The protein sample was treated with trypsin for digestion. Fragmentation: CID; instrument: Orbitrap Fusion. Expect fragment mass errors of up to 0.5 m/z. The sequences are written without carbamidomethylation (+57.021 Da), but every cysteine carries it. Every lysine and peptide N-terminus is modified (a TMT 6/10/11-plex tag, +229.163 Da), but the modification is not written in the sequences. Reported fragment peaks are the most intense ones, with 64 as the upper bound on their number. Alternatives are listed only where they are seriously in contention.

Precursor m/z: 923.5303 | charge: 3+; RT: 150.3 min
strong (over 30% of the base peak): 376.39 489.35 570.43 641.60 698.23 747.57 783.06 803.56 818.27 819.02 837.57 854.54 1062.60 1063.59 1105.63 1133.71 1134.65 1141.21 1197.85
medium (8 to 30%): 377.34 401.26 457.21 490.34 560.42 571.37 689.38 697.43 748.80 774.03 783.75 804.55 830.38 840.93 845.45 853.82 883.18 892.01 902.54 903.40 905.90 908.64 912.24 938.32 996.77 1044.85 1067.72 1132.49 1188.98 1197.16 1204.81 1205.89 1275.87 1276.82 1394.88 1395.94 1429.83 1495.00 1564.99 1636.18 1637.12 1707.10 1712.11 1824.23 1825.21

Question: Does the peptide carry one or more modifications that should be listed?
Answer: No modification to report.

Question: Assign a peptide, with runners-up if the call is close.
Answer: NIIPAVASTNAIVAAACVNEALK
Estimated confidence: very strong

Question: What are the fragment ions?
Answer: b11²⁺ (641.60), y1 (376.39), b14²⁺ (783.06), b13²⁺ (747.57), b3 (570.43), b12²⁺ (698.23), y7 (1062.60), y8 (1133.71), y5 (803.56), y2 (489.35), b15²⁺ (818.27), b6 (837.57), y7+i (1063.59), b22²⁺ (1197.16), y9 or y22-NH3²⁺ (1204.81), y4 (689.38), y10 (1275.87), y6 (902.54), b7 (908.64), y3 (560.42), y5+i (804.55), b3+i (571.37), y2+i (490.34), y1+i (377.34), y6+i (903.40), y10+i (1276.82), b2 (457.21), b14-H2O²⁺ (774.03), b14 (1564.99), b16 (1707.10), b12 (1394.88), b12+i (1395.94)

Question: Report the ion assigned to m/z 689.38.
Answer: The ion observed at m/z 689.38 is y4. It represents the last 4 residues (EALK), charge 1+.

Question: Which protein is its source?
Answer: NEDD8-activating enzyme E1 catalytic subunit (PAPYR_10570, A0ABQ8U9H5), residues 276 to 298.

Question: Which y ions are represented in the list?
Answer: y1, y2, y3, y4, y5, y6, y7, y8 and y10.

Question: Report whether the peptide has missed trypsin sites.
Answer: The peptide contains none.